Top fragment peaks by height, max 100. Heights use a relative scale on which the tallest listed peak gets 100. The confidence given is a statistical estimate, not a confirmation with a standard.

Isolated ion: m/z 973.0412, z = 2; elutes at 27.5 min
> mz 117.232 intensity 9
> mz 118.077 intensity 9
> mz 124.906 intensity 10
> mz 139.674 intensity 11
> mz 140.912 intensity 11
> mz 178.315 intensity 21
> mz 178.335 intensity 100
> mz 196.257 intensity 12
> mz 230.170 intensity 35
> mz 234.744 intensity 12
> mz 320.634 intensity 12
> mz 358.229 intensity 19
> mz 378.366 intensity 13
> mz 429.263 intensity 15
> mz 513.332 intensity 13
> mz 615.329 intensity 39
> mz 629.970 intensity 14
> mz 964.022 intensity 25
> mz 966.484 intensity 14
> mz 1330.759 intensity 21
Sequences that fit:
* [TMT6plex]-QAADAEMEK[TMT6plex]HK[TMT6plex]	90%
Modifications: a TMT 6/10/11-plex tag on the N-terminus, a TMT 6/10/11-plex tag on K9 and a TMT 6/10/11-plex tag on K11
Molecular formula: C75[13C]12H144N19[15N]3O25S
Error: -1.5 ppm
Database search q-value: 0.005
Observed mass: 1944.068 Da
What each peak is: 230.170: whole tag | 358.229: b1 | 429.263: b2 | 513.332: y2 | 615.329: b4 | 964.022: precursor-H2O^2 | 1330.759: y7

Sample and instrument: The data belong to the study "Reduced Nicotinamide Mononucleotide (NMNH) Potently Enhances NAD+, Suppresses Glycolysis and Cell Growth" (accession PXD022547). The analysed material came from Homo sapiens. Sample conditions: material: cultured cells. The enzyme used for digestion was trypsin. Fragmentation by HCD; spectra measured on Orbitrap Fusion Lumos.